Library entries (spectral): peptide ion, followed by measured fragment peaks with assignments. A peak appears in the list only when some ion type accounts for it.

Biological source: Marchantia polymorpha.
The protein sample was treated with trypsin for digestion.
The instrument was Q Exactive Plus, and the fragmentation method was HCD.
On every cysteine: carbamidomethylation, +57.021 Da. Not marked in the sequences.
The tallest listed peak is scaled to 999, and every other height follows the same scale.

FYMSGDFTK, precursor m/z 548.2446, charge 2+
BEGIN PEAKS
104.053|55 <M immonium>
120.081|999 <F immonium>
129.102|102 <y1-H2O>
130.086|46 <y1-NH3>
136.075|749 <Y immonium>
147.112|87 <y1>
248.160|122 <y2>
260.085|33 <SGD internal>
283.143|862 <a2>
311.138|221 <b2>
391.125|52 <MSGD internal>
395.228|122 <y3>
567.276|83 <y5>
654.307|350 <y6>
767.336|48 <y7-H2O>
785.347|662 <y7>
948.409|145 <y8>
END PEAKS
Estimated confidence: 0.99

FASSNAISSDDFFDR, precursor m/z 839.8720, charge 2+
BEGIN PEAKS
120.081|340 <F immonium>
175.118|278 <y1>
191.117|154 <a2>
219.112|204 <b2>
273.118|62 <y2-NH3>
289.115|54 <SSN internal>
290.147|60 <y2>
306.144|88 <b3>
360.149|149 <ASSN internal>
375.165|60 <b4-H2O>
490.189|55 <b5-NH3>
560.242|67 <b6-H2O>
561.228|69 <b6-NH3>
578.254|87 <b6>
584.282|178 <y4>
699.306|119 <y5>
814.336|64 <y6>
830.865|50 <precursor-H2O 2+>
901.363|205 <y7>
970.387|72 <y8-H2O>
988.397|999 <y8>
1101.477|472 <y9>
1172.520|277 <y10>
1286.563|117 <y11>
1460.629|130 <y13>
END PEAKS
Estimated confidence: 0.99

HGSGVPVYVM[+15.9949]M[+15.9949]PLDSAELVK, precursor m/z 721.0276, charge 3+
BEGIN PEAKS
110.071|157 <H immonium>
129.102|270 <y1-H2O>
130.086|125 <y1-NH3>
136.075|873 <Y immonium>
147.112|330 <y1>
195.088|120 <b2>
247.110|137 <VM[+15.9949] internal>
268.134|194 <b6 2+>
295.077|157 <M[+15.9949]M[+15.9949] internal>
399.199|323 <b8 2+>
438.207|533 <b5>
448.734|386 <b9 2+>
522.250|130 <b10 2+>
634.327|664 <b7>
646.375|137 <y6>
699.692|235 <precursor-CH4SO 3+>
761.405|157 <y7>
797.391|802 <b8>
896.458|235 <b9>
971.536|999 <y9>
1043.497|124 <b10>
1118.575|162 <y10>
1201.606|125 <y11-CH4SO>
1265.598|121 <y11>
END PEAKS
Estimated confidence: 0.99

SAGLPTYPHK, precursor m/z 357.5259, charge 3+
BEGIN PEAKS
110.071|114 <H immonium>
129.102|229 <y1-H2O>
130.086|111 <y1-NH3>
131.081|999 <a2>
136.075|882 <Y immonium>
143.118|554 <GL-CO internal>
147.113|262 <y1>
159.076|319 <b2>
171.112|233 <GL internal>
199.107|114 <PT internal>
216.098|173 <b3>
235.118|319 <PH internal>
266.160|112 <y2-H2O>
284.171|251 <y2>
301.186|108 <a4>
329.180|70 <b4>
362.693|118 <y6-H2O 2+>
371.697|497 <y6 2+>
381.223|486 <y3>
544.283|145 <y4>
645.336|139 <y5>
742.387|249 <y6>
END PEAKS
Estimated confidence: 0.99

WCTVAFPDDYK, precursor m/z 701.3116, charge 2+
BEGIN PEAKS
120.081|315 <F immonium>
129.102|263 <y1-H2O>
130.086|126 <y1-NH3>
136.076|294 <Y immonium>
147.113|261 <y1>
159.091|999 <W immonium>
201.123|113 <TV internal>
310.176|312 <y2>
319.122|256 <a2>
328.113|141 <PDD internal>
347.117|393 <b2>
425.201|127 <y3>
430.155|123 <b3-H2O>
619.276|115 <y5-H2O>
637.282|958 <y5>
784.348|376 <y6>
855.386|647 <y7>
954.455|278 <y8>
1055.504|606 <y9>
1215.523|152 <y10>
END PEAKS
Estimated confidence: 0.99

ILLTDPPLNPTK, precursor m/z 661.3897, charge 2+
BEGIN PEAKS
129.102|45 <y1-H2O>
147.112|50 <y1>
187.144|48 <LT-CO internal>
197.128|26 <LT-H2O internal>
199.180|485 <a2>
215.138|102 <LT internal>
227.175|573 <b2>
228.132|37 <LN internal>
312.155|71 <LTD-H2O internal>
330.165|56 <LTD internal>
340.259|71 <b3>
345.212|96 <y3>
383.725|98 <y7 2+>
422.238|61 <PPLN internal>
441.306|24 <b4>
443.252|33 <LLTD internal>
459.256|44 <y4>
538.321|23 <b5-H2O>
539.300|29 <y10-H2O 2+>
669.392|79 <y6>
748.432|34 <y7-H2O>
749.420|28 <y7-NH3>
766.444|999 <y7>
881.471|117 <y8>
982.519|143 <y9>
1095.601|155 <y10>
END PEAKS
Estimated confidence: 0.99